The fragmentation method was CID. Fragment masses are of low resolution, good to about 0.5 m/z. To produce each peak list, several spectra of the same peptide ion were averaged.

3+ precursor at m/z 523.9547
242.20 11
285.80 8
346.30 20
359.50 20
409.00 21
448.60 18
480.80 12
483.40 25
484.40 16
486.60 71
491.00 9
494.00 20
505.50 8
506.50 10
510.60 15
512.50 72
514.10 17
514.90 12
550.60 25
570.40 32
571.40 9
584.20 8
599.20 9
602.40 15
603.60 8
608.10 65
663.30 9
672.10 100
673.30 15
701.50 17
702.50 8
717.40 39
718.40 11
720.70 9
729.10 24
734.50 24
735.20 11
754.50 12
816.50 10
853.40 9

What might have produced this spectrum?
INKDLGIVFSHGNR 99%

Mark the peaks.
242.20 y4^2+; 285.80 y5^2+; 346.30 y3; 359.50 y6^2+; 409.00 y7^2+; 483.40 y4; 486.60 y13^3+; 494.00 y9^2+; 550.60 y10^2+; 570.40 y5; 571.40 y5 isotope; 608.10 y11^2+; 672.10 y12^2+; 717.40 y6; 718.40 y6 isotope; 729.10 y13^2+; 754.50 b7; 816.50 y7

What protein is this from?
Cytochrome P450 2C6 (Cyp2c6, P05178), residues 106 to 119.